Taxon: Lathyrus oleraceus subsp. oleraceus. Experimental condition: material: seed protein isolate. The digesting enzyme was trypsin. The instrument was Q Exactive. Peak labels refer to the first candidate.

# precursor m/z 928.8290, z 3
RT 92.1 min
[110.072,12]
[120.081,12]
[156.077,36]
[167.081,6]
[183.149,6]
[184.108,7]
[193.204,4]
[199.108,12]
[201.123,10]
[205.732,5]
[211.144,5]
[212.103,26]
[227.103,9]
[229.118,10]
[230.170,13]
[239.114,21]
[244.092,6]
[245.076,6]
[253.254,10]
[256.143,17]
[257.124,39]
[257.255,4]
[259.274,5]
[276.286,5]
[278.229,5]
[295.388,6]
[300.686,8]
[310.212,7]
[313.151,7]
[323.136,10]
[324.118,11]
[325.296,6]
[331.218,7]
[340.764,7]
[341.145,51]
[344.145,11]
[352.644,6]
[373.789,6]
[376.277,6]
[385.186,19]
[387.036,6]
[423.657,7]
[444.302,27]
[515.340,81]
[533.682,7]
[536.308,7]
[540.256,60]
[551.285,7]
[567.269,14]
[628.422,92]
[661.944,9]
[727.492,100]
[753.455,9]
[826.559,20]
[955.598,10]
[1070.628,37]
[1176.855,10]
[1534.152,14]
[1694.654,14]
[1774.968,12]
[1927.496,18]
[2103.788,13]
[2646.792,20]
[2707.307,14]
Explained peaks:
- 156.077: y1
- 257.124: y2
- 540.256: y4
- 331.218: b1
- 444.302: b2
- 515.340: b3
- 628.422: b4
- 727.492: b5
- 826.559: b6
- 955.598: b7
- 1070.628: b8
- 239.114: y2-H2O
- 183.149: internal-PL-CO
- 184.108: internal-PN-CO
- 199.108: internal-PE-CO
- 201.123: internal-VE-CO
- 211.144: internal-PL
- 212.103: internal-PN
- 227.103: internal-PE
- 229.118: internal-VE
- 244.092: internal-NE
- 245.076: internal-ED
- 310.212: internal-PLV
- 323.136: internal-EPN-H2O
- 341.145: internal-EPN
- 344.145: internal-VED
- 385.186: internal-PWT
- 551.285: internal-PNEPL
- 110.072: H immonium
- 230.170: whole tag
Interpretation: (tmt)-TLAIVVEDIDAPEPNEPLVPWTH
Confidence: 0.99
Competing matches: none
Modified residues: a TMT 6/10/11-plex tag on the N-terminus | Chemical formula: C125[13C]4H199N28[15N]O39 | Theoretical neutral mass: 2783.4585 Da | Precursor mass error: +2.4 ppm | Intensity explained: 71% | Organism: Pisum sativum | Neutral mass: 2783.465 Da | Specificity: one end was not made by the enzyme | Order not fixed by the main ion series: I9-V19, P20-W21